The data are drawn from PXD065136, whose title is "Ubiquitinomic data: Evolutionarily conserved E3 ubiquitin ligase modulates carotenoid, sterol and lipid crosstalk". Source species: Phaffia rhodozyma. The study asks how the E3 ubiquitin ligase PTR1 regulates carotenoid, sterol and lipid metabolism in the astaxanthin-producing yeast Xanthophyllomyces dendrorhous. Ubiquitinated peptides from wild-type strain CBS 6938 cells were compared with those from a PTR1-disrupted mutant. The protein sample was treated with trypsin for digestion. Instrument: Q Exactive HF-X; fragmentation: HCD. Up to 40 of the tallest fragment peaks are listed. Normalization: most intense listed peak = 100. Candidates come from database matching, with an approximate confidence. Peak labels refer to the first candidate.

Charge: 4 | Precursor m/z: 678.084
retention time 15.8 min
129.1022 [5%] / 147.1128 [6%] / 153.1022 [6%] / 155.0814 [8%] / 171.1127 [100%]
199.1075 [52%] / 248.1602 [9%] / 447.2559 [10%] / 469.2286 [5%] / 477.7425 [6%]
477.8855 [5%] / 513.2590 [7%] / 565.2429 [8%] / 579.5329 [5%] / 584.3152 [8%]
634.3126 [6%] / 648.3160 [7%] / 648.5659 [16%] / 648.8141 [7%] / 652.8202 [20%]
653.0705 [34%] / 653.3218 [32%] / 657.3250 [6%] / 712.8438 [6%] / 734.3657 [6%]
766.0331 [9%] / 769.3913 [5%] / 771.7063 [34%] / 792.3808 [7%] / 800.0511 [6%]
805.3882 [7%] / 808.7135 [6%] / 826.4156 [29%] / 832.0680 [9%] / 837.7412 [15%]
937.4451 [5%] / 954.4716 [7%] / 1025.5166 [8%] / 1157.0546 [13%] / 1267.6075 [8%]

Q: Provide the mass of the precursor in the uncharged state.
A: With 1.00728 as the proton mass, (m/z − 1.00728) × 4 = 2708.307 Da.

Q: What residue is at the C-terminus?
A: Lysine, symbol K.

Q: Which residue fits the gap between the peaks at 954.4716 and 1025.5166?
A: It works out to 71.0450, which fits alanine (A) (residue mass 71.0371).

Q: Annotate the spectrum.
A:
147.1128 y1
248.1602 y2
447.2559 y4
584.3152 y5
769.3913 y7
826.4156 y8
954.4716 y9
477.7425 y9++
1025.5166 y10
513.2590 y10++
1267.6075 y13
634.3126 y13++
734.3657 y15++
1157.0546 y23++
771.7063 y23+++
837.7412 y25+++
652.8202 y26++++
199.1075 b2
805.3882 b8
129.1022 y1-H2O
937.4451 y9-NH3
469.2286 y9-NH3++
712.8438 b14-H2O++
171.1127 a2
653.0705 y26++++ M+1
653.3218 y26++++ M+2

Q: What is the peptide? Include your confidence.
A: TPPTPSSHAHTQSIGGQAQGGQHAQTK
Posterior probability: 0.99